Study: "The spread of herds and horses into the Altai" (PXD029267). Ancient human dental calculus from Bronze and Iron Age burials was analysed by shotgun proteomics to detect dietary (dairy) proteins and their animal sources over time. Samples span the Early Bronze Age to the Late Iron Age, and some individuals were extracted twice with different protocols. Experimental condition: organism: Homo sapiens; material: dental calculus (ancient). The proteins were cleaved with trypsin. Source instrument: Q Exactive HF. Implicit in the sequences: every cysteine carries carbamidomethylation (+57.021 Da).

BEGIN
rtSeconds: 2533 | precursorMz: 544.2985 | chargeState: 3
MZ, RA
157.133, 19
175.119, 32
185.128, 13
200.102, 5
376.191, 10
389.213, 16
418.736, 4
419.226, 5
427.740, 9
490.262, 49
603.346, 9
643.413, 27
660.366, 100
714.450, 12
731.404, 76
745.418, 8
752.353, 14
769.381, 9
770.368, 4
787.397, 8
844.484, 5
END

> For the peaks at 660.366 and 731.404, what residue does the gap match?
Difference 71.038, in line with alanine (A) (residue mass 71.037).

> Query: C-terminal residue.
Arginine (R).

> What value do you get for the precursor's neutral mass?
In daltons, 1629.874, from (m/z − 1.00728) × 3.

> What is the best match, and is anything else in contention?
{"QATKEAGTIAGLTVDR": 0.99}

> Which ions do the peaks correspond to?
- 175.119: y1
- 389.213: y3
- 490.262: y4
- 603.346: y5
- 660.366: y6
- 731.404: y7
- 844.484: y8
- 200.102: b2
- 787.397: b8
- 769.381: b8-18
- 770.368: b8-17
- 157.133: internal IA-28
- 185.128: internal IA

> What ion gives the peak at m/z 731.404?
m/z 731.404 is y7: the last 7 residues (AGLTVDR), charge 1+.

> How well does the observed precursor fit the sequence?
m/z (calc) = 544.2968; error = +3.1 ppm.

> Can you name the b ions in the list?
b2 and b8.